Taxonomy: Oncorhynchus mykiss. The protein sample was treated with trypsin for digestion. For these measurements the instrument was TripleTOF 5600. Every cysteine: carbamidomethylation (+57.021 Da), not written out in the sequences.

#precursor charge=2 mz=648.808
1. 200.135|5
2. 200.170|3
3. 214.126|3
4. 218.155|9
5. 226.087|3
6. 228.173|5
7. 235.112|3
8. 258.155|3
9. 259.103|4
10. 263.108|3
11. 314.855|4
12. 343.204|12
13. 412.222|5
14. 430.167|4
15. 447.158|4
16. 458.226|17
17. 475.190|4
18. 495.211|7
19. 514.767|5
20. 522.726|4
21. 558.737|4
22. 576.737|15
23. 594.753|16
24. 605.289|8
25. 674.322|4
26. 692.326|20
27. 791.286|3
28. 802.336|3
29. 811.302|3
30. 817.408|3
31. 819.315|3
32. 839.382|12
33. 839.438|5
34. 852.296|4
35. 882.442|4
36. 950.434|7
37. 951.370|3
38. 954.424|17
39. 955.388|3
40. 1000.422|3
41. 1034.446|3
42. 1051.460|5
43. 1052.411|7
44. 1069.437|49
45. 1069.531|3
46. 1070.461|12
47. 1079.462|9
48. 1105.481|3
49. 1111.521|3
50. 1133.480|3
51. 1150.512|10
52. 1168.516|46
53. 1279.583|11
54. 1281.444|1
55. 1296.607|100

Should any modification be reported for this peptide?
Nope.

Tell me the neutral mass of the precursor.
The value is 1295.601 Da, the product of (m/z − 1.00728) and 2.

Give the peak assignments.
1296.607: precursor
1069.437: y10
1168.516: y11
692.326: b6
458.226: b4
954.424: y9
839.382: y8
343.204: b3
1150.512: b11
1079.462: b10
605.289: b5
950.434: b9
1052.411: y10-NH3
228.173: b2
259.103: int(GSN)
674.322: b6-H2O
1133.480: b11-NH3

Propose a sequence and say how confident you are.
KVDDFSGSNEAK
Match probability: 99%

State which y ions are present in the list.
y8, y9, y10 and y11.

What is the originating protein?
Thioredoxin domain-containing protein (LOC110531622, A0A8C7PPC9), residues 95 to 106 (other genes whose proteins hold it: 1).

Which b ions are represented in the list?
b2, b3, b4, b5, b6, b9, b10 and b11.